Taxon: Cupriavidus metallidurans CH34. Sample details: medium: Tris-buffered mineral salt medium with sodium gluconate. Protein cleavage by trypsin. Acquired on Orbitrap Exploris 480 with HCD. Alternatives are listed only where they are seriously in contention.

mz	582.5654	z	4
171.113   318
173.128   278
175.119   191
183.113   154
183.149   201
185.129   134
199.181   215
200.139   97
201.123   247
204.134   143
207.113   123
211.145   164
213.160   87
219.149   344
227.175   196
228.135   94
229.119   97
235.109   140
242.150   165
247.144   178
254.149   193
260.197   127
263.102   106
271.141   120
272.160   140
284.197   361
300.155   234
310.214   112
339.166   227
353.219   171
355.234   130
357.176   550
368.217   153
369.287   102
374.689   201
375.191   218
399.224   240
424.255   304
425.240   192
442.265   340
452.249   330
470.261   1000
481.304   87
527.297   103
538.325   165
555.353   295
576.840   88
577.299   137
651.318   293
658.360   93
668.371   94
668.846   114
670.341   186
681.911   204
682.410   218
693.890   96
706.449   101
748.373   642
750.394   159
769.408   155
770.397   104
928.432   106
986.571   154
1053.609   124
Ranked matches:
1. GLTVFDATC(+57.02)PLVTK(+57.02)VHVEVGK | 35%
Fragment assignments: 171.11 b2, 204.13 y2, 254.15 b3-H2O, 272.16 b3, 353.22 b4-H2O, 576.84 y10 2+, 668.37 y6, 681.91 y12 2+, 682.41 y12 2+ isotope, 1053.61 y9